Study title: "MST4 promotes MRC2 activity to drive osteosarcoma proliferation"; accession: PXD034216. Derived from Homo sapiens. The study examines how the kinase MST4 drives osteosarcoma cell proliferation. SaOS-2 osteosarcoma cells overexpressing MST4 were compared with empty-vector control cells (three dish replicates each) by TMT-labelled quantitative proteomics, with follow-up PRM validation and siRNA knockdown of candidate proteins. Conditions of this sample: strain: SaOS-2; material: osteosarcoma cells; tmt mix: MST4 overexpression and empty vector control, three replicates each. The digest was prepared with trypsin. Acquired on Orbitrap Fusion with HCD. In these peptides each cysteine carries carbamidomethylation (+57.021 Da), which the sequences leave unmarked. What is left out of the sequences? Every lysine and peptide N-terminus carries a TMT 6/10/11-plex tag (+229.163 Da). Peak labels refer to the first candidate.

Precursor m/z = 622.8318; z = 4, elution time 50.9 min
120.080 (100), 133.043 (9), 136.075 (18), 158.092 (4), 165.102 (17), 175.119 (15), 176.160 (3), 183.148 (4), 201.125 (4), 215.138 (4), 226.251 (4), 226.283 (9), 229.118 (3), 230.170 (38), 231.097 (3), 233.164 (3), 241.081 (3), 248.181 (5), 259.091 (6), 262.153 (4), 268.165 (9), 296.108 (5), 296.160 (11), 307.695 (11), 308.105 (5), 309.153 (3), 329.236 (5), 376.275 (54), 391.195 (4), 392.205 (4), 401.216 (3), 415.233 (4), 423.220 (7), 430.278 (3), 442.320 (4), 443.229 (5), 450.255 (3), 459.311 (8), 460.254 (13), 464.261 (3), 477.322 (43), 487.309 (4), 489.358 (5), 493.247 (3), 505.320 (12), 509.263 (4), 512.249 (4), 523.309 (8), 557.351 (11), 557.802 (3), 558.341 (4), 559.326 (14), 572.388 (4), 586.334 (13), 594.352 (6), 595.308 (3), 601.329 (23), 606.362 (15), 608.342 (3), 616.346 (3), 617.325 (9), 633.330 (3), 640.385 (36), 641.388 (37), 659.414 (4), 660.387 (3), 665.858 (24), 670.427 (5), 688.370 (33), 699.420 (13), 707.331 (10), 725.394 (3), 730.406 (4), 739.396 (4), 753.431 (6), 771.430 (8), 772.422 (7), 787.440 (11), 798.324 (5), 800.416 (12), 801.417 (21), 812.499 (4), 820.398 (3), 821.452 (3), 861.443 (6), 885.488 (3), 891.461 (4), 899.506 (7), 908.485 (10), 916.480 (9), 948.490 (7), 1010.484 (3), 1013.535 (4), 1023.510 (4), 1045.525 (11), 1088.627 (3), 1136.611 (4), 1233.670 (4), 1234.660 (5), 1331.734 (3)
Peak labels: 158.092 is y1-NH3; 175.119 is y1; 230.170 is whole tag; 268.165 is internal GIP; 391.195 is y3; 423.220 is internal PPID; 460.254 is b2; 559.326 is b3; 601.329 is y5; 617.325 is y11^2; 633.330 is internal PIDHGI; 665.858 is y12^2; 688.370 is b4; 753.431 is y7-H2O; 771.430 is y7; 787.440 is b5; 891.461 is y8-NH3; 908.485 is y8; 916.480 is b6; 1023.510 is y9; 1045.525 is b7; 1136.611 is y10; 1233.670 is y11
Call: TEVEVEELPPIDHGIPITDR - 99%
PTMs: only the fixed ones
Calculated mass: 2487.3060 Da
Share of listed intensity explained: 28%
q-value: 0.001
Protein match: Protein IMPACT (IMPACT, Q9P2X3)
Measured neutral mass: 2487.298 Da